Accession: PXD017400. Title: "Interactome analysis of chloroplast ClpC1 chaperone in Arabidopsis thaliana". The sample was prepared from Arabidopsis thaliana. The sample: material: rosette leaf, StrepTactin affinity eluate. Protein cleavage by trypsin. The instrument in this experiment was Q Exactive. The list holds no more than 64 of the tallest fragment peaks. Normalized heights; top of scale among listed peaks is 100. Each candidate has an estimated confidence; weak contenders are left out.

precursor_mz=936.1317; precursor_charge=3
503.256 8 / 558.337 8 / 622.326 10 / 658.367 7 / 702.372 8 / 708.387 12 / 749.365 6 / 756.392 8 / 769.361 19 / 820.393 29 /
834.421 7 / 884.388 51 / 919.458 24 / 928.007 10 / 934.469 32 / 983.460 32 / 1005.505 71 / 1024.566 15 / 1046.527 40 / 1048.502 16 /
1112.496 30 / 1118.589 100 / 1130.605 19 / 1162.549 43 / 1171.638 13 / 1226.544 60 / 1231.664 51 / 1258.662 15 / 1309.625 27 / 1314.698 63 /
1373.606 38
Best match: LKDSQNTFALLTTFNEVDM(+15.99)TNLM(+15.99)K (prob. 0.90)
Elemental formula: C121H196N30O42S2; Error: +6.0 ppm; Matched intensity: 72%; Bond coverage: 11 of 23; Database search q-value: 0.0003; Observed mass: 2805.373 Da
Annotated peaks: b9^2 at 503.256; y5 at 622.326; b13-H2O^2 at 708.387; y6 at 769.361; y7-CH4SO at 820.393; y7 at 884.388; y8-CH4SO at 919.458; b8 at 934.469; y8 at 983.460; b9 at 1005.505; y9-CH4SO at 1048.502; y9 at 1112.496; b10 at 1118.589; y10-CH4SO at 1162.549; y10 at 1226.544; b11 at 1231.664; y11 at 1373.606